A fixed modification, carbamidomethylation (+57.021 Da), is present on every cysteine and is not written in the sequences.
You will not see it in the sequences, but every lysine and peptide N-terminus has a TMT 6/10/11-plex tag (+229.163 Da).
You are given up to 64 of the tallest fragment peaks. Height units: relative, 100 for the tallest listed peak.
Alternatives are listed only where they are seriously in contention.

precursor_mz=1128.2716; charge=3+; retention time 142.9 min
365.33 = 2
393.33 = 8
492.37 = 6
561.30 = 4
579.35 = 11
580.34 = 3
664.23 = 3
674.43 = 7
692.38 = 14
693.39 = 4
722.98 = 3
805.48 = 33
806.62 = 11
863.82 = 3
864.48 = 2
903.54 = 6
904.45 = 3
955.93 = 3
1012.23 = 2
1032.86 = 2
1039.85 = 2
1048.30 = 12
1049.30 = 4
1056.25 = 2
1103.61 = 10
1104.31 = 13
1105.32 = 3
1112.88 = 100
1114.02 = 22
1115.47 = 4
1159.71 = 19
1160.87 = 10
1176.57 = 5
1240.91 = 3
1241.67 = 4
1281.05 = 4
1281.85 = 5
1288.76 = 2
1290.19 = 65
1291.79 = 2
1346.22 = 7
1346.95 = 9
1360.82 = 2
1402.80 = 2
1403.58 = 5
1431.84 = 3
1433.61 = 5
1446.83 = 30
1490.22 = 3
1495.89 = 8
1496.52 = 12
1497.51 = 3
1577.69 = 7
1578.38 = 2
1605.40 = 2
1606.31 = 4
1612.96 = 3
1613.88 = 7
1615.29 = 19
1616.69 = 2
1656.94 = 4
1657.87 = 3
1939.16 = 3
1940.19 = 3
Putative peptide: YVSLLPAADERPGQPQASLQESLNAIMVR (prob. 99%)
Monoisotopic mass: 3381.7918 Da; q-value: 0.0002; Observed mass: 3381.793 Da; Residues whose order the peaks leave open: P6-D9, P12-Q14, P15-Q16, S18-E21, S22-R29
Interpreted peaks: 903.54: y8, 1360.82: y12, 1431.84: y13, 1656.94: y15, 1939.16: y18, 1048.30: y19^2+, 1112.88: y20^2+, 1346.22: y25^2+, 1402.80: y26^2+, 1495.89: y28^2+, 393.33: b1, 492.37: b2, 579.35: b3, 692.38: b4, 805.48: b5, 1159.71: b9, 1288.76: b10, 722.98: b11^2+, 1012.23: b17^2+, 1240.91: b21^2+, 561.30: b3-18, 674.43: b4-18, 365.33: a1, 580.34: b3 M+1, 693.39: b4 M+1, 806.62: b5 M+1, 904.45: y8 M+1, 1160.87: b9 M+1, 1657.87: y15 M+1, 1940.19: y18 M+1

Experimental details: In terms of species, the sample is from Paratrimastix pyriformis. Sample conditions: material: cells; tmt channels: differential centrifugation subcellular fractions (LOPIT). Digestion enzyme: trypsin. Spectra were acquired by CID fragmentation; the instrument was Orbitrap Fusion. Low-resolution MS/MS; allow 0.5 m/z on fragment masses.